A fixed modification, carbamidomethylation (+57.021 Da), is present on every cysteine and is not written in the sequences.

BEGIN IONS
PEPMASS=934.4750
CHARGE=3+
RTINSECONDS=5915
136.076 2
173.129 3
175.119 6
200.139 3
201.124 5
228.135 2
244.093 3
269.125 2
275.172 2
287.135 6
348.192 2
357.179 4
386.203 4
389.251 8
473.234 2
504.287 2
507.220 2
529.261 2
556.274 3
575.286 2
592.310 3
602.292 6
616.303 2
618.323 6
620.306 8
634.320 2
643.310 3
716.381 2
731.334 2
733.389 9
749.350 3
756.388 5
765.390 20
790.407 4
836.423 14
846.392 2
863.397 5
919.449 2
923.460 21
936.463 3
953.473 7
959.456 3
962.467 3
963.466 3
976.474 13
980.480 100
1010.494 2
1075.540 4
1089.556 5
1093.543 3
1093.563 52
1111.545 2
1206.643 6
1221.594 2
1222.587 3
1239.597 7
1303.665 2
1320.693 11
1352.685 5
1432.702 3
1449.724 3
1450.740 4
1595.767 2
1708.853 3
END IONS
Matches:
1) VTGQSFIGYGTQIENLIGSAFNDTLR (confidence 0.99)
Theoretical neutral mass: 2800.4032 Da
Measured neutral mass: 2800.403 Da
Annotated peaks: 136.076: imm Y | 173.129: a2 | 175.119: y1 | 200.139: internal-NL-28 | 201.124: b2 | 228.135: internal-NL | 244.093: internal-EN | 269.125: internal-TGQ-18 | 287.135: internal-TGQ | 348.192: internal-SFI | 357.179: internal-IEN | 386.203: b4 | 389.251: y3 | 473.234: b5 | 592.310: a6 | 602.292: b6-18 | 618.323: y5 | 620.306: b6 | 733.389: b7 | 765.390: y6 | 790.407: b8 | 836.423: y7 | 923.460: y8 | 953.473: b9 | 962.467: y9-18 | 963.466: y9-18+i | 980.480: y9 | 1010.494: b10 | 1093.563: y10 | 1111.545: b11 | 1206.643: y11 | 1221.594: b12-18 | 1239.597: b12 | 1303.665: y12-17 | 1320.693: y12 | 1352.685: b13 | 1432.702: y13-17 | 1449.724: y13 | 1595.767: b15 | 1708.853: b16

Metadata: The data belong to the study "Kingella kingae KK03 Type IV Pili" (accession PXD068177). Derived from Kingella kingae PYKK081. Proteomic identification of proteins in purified type IV pili from wild-type Kingella kingae strain KK03, used to find the minor pilins that make up the pilus. A single pilus preparation was analysed; the rest of the study used genetics, adherence, motility and transformation assays. Sample conditions: strain: KK03; genotype: wild type; material: purified type IV pili; medium: chocolate agar. Proteins were digested with trypsin. Instrument used: Orbitrap Exploris 480.